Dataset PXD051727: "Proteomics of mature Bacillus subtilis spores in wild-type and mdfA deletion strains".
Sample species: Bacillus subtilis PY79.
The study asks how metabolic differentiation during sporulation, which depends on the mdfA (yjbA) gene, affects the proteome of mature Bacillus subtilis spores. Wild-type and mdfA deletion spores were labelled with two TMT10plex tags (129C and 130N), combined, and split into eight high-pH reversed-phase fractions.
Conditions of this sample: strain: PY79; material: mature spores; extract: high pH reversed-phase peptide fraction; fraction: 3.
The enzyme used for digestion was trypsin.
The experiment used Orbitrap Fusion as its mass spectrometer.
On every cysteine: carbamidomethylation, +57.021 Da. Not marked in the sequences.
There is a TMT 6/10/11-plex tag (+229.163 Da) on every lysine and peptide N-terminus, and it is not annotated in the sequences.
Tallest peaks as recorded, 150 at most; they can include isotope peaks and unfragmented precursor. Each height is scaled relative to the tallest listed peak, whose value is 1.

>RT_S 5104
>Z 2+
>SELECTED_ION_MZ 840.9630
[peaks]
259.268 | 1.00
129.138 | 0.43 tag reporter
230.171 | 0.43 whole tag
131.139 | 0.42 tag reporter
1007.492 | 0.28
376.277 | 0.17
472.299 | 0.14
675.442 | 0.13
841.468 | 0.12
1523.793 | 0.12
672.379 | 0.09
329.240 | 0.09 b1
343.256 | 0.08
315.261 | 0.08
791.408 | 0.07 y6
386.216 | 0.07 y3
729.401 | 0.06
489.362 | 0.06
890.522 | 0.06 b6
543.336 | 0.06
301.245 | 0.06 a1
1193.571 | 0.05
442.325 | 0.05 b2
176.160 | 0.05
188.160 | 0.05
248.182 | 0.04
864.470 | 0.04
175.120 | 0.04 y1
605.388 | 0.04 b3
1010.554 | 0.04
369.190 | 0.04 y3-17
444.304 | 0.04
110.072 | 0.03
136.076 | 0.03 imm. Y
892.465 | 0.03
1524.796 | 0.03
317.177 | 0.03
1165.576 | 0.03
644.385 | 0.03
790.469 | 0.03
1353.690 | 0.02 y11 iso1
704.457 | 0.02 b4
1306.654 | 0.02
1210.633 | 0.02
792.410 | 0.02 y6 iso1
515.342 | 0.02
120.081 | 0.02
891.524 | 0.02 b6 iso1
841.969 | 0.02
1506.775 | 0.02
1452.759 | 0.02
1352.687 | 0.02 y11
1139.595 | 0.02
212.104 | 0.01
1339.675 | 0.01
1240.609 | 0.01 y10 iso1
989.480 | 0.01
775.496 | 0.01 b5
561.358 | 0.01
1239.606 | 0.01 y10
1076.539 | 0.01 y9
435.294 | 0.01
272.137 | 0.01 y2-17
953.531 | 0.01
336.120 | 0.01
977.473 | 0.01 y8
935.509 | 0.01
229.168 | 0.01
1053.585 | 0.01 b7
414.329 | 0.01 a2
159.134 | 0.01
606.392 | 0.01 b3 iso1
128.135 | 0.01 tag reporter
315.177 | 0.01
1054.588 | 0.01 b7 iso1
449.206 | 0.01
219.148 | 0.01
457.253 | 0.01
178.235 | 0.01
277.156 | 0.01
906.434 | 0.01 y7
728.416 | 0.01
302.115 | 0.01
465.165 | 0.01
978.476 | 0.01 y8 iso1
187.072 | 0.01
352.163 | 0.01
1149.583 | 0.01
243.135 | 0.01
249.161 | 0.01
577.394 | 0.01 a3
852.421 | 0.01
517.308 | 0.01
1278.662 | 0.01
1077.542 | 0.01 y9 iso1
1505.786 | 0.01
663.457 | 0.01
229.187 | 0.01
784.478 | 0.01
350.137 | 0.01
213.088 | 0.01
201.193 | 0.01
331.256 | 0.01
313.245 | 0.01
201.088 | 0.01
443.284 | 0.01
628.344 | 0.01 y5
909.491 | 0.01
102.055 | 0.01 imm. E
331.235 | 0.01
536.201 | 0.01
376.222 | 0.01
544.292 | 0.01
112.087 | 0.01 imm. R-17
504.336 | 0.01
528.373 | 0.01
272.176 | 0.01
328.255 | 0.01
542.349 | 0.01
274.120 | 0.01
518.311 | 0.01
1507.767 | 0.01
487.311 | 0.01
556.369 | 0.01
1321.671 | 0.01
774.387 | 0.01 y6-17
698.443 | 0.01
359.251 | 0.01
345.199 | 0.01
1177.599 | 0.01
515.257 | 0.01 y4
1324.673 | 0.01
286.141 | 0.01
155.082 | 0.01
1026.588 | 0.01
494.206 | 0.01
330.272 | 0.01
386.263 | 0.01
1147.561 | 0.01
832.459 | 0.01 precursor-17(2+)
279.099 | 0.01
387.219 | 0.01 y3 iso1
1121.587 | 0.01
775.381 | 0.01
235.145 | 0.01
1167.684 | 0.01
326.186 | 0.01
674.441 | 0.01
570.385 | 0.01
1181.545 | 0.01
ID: VIYVADYIEPNR
Confidence: 99%
Molecular formula: C75[13C]4H122N17[15N]O22
Calculated monoisotopic mass: 1679.9086 Da
Precursor error: +1.7 ppm
Cleavages seen: 10 of 11
Organism: Bacillus subtilis
Precursor neutral mass: 1679.911 Da